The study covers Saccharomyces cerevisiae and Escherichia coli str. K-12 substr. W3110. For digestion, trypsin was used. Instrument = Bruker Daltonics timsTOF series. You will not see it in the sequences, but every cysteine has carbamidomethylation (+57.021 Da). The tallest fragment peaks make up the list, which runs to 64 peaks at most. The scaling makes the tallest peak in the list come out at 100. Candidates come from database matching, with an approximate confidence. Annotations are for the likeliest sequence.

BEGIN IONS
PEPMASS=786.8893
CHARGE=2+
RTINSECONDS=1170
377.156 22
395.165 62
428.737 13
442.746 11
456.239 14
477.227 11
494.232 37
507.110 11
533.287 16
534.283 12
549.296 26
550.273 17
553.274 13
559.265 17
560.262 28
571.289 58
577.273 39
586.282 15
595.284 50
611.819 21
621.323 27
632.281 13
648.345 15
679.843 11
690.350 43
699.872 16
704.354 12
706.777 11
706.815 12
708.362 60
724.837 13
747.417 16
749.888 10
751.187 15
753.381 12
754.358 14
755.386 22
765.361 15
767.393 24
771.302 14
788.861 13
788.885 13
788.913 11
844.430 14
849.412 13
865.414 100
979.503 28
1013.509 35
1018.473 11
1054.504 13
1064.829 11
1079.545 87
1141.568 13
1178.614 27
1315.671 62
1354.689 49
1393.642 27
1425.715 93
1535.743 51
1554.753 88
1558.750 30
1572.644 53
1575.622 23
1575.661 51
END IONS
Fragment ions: 560.262 = y5, 865.414 = y8, 1079.545 = y10, 1178.614 = y11, 1315.671 = y12, 395.165 = b3, 494.232 = b4, 595.284 = b5, 708.362 = b6, 1013.509 = b9, 1141.568 = b10, 571.289 = b10(2+), 1354.689 = b12, 1425.715 = b13, 377.156 = b3-H2O, 577.273 = b5-H2O, 690.350 = b6-H2O, 611.819 = b11-H2O(2+), 704.354 = b13-H2O(2+)
Top hit: EQHVTIPAHQVNAE [99%]
Backbone bonds with an ion: 9 of 13
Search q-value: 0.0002
Source protein: Glutamine synthetase (glnA, P0A9C7)
Position in protein: 29-42
Residues the ladder does not order: E1-Q2, P7-H9, V11-N12